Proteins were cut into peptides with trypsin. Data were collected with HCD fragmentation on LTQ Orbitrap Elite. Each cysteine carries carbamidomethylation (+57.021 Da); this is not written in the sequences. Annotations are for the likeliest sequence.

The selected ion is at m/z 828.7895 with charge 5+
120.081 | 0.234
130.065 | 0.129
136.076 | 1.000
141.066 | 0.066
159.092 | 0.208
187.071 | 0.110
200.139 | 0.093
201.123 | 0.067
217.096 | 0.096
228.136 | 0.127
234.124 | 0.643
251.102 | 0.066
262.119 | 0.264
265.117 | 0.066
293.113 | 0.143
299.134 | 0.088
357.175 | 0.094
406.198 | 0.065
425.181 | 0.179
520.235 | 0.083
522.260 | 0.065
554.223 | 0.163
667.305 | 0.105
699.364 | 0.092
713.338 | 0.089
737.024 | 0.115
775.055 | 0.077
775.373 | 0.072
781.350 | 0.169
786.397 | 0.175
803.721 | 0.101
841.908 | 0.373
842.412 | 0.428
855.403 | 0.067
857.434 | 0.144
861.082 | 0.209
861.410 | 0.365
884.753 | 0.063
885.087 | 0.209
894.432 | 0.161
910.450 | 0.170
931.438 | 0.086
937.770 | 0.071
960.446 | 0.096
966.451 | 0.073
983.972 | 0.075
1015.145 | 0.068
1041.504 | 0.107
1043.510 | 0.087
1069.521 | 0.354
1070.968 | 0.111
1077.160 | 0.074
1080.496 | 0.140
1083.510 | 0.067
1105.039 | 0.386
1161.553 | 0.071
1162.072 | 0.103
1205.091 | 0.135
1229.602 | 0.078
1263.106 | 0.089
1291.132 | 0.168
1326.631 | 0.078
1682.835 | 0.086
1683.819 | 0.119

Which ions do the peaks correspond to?
699.364 = y5, 786.397 = y6, 857.434 = y7, 1043.510 = y8, 522.260 = y8++, 1229.602 = y9, 1682.835 = y13, 841.908 = y13++, 910.450 = y14++, 983.972 = y15++, 1069.521 = y17++, 713.338 = y17+++, 1105.039 = y18++, 737.024 = y18+++, 1161.553 = y19++, 1205.091 = y20++, 803.721 = y20+++, 1291.132 = y22++, 861.082 = y22+++, 1326.631 = y23++, 884.753 = y23+++, 966.451 = y26+++, 262.119 = b2, 425.181 = b3, 554.223 = b4, 667.305 = b5, 781.350 = b6, 894.432 = b7, 1080.496 = b9, 234.124 = a2, 187.071 = int. GE, 200.139 = int. LN-CO, 201.123 = int. SL, 228.136 = int. LN, 251.102 = int. YS, 265.117 = int. YE-CO, 293.113 = int. YE, 357.175 = int. ELN, 406.198 = int. YEL, 520.235 = int. YELN, 120.081 = immonium F, 136.076 = immonium Y, 159.092 = immonium W, 842.412 = y13++ iso1, 861.410 = y22+++ iso1

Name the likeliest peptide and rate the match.
  NFYELNIGEYSGTAGDSLAGNFHPEVQWWASHQRMK: very strong, 99%

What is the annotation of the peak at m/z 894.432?
Peak at m/z 894.432, assigned b7: the first 7 residues (NFYELNI), charge 1+.

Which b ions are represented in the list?
b2, b3, b4, b5, b6, b7 and b9.